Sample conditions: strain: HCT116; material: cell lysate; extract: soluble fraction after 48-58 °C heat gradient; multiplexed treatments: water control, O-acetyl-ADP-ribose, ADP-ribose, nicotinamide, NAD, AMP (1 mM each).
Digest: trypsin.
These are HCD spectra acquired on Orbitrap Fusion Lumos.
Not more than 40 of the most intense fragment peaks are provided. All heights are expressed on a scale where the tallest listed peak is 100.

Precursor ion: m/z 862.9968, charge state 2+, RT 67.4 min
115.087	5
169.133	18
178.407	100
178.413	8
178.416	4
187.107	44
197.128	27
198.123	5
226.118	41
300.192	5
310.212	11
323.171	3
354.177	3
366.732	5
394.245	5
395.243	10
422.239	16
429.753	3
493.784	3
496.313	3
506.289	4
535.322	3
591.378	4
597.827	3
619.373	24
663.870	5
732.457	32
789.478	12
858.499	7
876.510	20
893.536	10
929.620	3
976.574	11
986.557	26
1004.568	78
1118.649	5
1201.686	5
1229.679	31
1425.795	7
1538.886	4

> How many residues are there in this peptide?
It has 15 residues.

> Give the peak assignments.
[(169.133, "int(PV-CO)"), (187.107, "y2"), (197.128, "int(PV)"), (198.123, "int(QP-CO)"), (226.118, "int(QP)"), (300.192, "y3"), (310.212, "int(PVI)"), (323.171, "int(PQP)"), (354.177, "int(QPQ)"), (422.239, "int(PQPV)"), (496.313, "y5"), (506.289, "b3"), (535.322, "int(PQPVI)"), (591.378, "a4"), (619.373, "b4"), (732.457, "b5"), (789.478, "b6"), (858.499, "b7-H2O"), (876.510, "b7"), (976.574, "a8"), (986.557, "b8-H2O"), (1004.568, "b8"), (1201.686, "y12-H2O"), (1229.679, "b10"), (1425.795, "b12"), (1538.886, "b13")]

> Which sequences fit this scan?
1) [+304.2071]-GSGLLGSQPQPVIPA 99%

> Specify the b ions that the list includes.
b3, b4, b5, b6, b7, b8, b10, b12 and b13.

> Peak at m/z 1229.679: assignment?
The peak at m/z 1229.679 belongs to b10, i.e. the first 10 residues (GSGLLGSQPQ), charge 1+.